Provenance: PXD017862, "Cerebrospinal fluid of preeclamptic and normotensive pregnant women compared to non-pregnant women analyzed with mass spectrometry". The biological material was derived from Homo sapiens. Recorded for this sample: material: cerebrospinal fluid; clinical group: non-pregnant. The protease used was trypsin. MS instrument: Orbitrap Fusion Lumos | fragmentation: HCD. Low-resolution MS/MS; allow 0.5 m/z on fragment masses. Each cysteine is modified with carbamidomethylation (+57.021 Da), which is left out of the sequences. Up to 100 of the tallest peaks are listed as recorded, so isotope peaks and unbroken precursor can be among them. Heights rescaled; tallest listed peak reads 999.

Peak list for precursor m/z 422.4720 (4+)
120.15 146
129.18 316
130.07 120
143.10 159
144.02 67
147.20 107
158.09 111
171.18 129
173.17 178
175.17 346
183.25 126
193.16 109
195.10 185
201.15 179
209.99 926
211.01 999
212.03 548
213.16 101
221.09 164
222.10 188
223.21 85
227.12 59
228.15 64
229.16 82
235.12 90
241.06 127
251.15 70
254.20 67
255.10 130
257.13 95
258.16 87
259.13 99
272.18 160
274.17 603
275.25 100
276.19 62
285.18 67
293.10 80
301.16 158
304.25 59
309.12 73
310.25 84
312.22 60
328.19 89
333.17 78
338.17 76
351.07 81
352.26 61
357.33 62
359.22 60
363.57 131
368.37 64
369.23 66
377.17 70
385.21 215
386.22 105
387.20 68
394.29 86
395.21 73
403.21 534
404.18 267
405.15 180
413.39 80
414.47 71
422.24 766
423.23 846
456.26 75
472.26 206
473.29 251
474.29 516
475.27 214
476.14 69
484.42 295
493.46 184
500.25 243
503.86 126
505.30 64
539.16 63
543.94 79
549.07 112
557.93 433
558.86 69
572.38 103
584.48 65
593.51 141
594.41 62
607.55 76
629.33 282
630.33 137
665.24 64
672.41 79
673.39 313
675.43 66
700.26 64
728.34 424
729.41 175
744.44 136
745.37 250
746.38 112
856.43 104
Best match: DRLDEVKEQ[Deamidated]VAEVR 90%
PTMs: deamidation on Q9; Monoisotopic mass: 1685.8584 Da; Explained intensity: 31%
Ions assigned:
- y1, 175.17
- y2, 274.17
- y3, 403.21
- y4, 474.29
- b2, 272.18
- b3, 385.21
- b4, 500.25
- b5, 629.33
- b6, 728.34
- b7, 856.43
- b8++, 493.46
- b9++, 557.93
- b10++, 607.55
- y1-NH3, 158.09
- y2-NH3, 257.13
- y4-H2O, 456.26
- b2-H2O, 254.20
- b2-NH3, 255.10
- b8-H2O++, 484.42
- y4 iso1, 475.27
- b5 iso1, 630.33
- b6 iso1, 729.41